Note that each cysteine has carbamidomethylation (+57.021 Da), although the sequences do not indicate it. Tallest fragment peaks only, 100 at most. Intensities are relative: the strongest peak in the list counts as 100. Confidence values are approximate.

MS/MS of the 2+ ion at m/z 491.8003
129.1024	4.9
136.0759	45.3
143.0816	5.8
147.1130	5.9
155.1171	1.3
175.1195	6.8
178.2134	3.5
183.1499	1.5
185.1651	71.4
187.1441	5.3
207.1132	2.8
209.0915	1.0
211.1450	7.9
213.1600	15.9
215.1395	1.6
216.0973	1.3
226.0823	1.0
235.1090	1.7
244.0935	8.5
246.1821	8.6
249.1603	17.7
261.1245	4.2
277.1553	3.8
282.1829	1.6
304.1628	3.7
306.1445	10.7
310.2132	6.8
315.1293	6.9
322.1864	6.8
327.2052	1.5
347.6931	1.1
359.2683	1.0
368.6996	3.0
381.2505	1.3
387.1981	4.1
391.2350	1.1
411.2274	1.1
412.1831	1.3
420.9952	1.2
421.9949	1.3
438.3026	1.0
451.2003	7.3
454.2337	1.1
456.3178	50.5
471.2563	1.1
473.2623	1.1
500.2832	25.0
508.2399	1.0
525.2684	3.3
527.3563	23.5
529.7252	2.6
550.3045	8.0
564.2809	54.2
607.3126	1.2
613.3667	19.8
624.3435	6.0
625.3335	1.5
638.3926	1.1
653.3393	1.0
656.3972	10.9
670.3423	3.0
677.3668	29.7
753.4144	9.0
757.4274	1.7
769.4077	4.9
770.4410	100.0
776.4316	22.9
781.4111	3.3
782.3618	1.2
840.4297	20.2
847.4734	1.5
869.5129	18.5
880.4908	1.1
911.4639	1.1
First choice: LVNEAPLVK - 99%
Molecular formula: C45H79N11O13 | Precursor error: +0.2 ppm | Explained intensity: 51% | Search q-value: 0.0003 | Source protein: Chitinase domain-containing protein 1 (LOC113505597, A0A7E5WTL3) | Location: 49-57 | Taxon: Trichoplusia ni | Observed mass: 981.586 Da | Order not fixed by the main ion series: none
Ions assigned:
* 770.44 = y7
* 185.17 = a2
* 456.32 = y4
* 527.36 = y5
* 869.51 = y8
* 213.16 = b2
* 656.40 = y6
* 753.41 = y7-NH3
* 246.18 = y2
* 244.09 = int(NE)
* 211.15 = int(PL)
* 315.13 = int(NEA)
* 310.21 = int(PLV)
* 624.34 = b6
* 147.11 = y1
* 129.10 = y1-H2O
* 282.18 = int(APL)
* 183.15 = int(PL-CO)
* 327.21 = b3
* 216.10 = int(NE-CO)
* 412.18 = int(NEAP)
* 381.25 = int(APLV)
* 607.31 = b6-NH3
* 638.39 = y6-H2O
* 411.23 = int(EAPL)
* 359.27 = y3
* 226.08 = int(NE-H2O)

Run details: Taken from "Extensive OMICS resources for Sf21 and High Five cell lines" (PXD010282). The study covers Spodoptera frugiperda and Trichoplusia ni. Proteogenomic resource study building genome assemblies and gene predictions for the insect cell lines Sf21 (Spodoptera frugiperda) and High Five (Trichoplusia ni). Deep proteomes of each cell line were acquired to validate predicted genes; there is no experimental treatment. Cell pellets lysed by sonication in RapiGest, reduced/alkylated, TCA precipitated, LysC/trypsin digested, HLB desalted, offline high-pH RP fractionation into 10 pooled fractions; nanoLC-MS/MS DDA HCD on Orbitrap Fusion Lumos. Peptides were generated by digestion with trypsin. The software merged each recognised isotope cluster into one peak at charge 1.